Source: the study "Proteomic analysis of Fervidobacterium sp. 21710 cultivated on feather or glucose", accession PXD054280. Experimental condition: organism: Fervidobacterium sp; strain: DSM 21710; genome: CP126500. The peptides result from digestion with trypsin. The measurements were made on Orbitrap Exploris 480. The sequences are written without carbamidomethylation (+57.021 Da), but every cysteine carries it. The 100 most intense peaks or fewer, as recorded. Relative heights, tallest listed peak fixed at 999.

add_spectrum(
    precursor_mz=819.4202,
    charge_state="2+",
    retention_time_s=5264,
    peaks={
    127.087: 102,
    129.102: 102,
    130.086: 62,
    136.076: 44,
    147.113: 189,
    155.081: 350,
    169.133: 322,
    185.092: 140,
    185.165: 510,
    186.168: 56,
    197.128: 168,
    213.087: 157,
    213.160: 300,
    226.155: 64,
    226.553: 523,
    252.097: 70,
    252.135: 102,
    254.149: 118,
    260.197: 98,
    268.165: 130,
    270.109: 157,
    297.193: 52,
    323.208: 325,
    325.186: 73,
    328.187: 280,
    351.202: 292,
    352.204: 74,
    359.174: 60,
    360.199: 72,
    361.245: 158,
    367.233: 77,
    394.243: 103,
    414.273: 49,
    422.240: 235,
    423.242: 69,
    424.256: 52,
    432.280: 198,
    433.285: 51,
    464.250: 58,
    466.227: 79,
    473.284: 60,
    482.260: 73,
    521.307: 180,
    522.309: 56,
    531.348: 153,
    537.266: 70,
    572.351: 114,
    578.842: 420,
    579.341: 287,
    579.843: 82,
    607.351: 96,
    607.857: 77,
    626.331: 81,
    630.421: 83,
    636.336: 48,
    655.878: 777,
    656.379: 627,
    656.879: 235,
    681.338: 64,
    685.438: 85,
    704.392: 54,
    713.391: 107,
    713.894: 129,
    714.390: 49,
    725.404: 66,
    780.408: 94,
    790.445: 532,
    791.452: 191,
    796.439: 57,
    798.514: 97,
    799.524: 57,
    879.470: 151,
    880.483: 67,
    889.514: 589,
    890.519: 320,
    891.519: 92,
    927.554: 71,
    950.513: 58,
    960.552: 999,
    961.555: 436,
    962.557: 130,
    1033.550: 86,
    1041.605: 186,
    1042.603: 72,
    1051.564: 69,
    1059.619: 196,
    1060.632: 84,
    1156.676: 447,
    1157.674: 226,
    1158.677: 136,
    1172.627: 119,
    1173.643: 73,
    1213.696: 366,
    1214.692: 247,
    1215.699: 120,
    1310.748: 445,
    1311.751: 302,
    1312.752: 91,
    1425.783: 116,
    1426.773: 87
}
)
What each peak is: 1041.605 -> y(10), 521.307 -> y(10)^2, 1172.627 -> y(11), 572.351 -> y(6), 798.514 -> y(8), 685.438 -> y(7), 360.199 -> y(4), 1042.603 -> y(10) iso1, 927.554 -> y(9), 473.284 -> y(5), 799.524 -> y(8) iso1, 136.076 -> imm Y
Best candidate: GTGSYMNELIVIAGGR [75%]; or something unlisted [25%]
Measured neutral mass: 1636.826 Da